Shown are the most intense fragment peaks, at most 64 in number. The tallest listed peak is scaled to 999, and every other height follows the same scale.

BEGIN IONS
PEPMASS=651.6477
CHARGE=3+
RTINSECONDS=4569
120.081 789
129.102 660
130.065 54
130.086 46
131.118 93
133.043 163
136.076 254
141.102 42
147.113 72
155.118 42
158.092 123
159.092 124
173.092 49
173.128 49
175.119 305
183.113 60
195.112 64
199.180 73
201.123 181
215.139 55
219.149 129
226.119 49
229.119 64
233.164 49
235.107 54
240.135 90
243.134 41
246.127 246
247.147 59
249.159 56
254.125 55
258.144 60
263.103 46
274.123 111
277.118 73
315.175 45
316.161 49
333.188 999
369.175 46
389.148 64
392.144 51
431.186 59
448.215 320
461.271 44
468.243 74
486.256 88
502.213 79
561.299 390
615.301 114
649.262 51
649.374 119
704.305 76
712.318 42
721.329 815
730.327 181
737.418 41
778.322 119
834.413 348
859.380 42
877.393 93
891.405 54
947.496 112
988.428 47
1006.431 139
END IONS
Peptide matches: {"DLKEEDFELLC[Carbamidomethyl]LDGTR": "secure, 99%"}
Chemical formula: C83H133N21O31S | Cleavages seen: 12 of 15 | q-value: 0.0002
Marked peaks: 175.119 y1 +R, 333.188 y3 +GT, 448.215 y4 +D, 561.299 y5 +L, 721.329 y6 +C[Carbamidomethyl], 834.413 y7 +L, 947.496 y8 +L, 229.119 b2 +DL, 486.256 b4 +KE, 615.301 b5 +E, 730.327 b6 +D, 877.393 b7 +F, 1006.431 b8 +E, 158.092 y1-NH3, 315.175 y3-H2O, 316.161 y3-NH3, 431.186 y4-NH3, 704.305 y6-NH3, 468.243 b4-H2O, 712.318 b6-H2O, 859.380 b7-H2O, 988.428 b8-H2O, 201.123 a2, 215.139 EL-CO internal, 235.107 DF-CO internal, 240.135 KE-H2O internal, 243.134 EL internal, 246.127 LC[Carbamidomethyl]-CO internal, 258.144 KE internal, 263.103 DF internal, 274.123 LC[Carbamidomethyl] internal, 277.118 FE internal, 389.148 C[Carbamidomethyl]LD internal, 392.144 EDF internal, 502.213 KEED internal, 120.081 Imm-F, 133.043 Imm-C(cam)

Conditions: enzyme=trypsin. Data were collected on Q Exactive.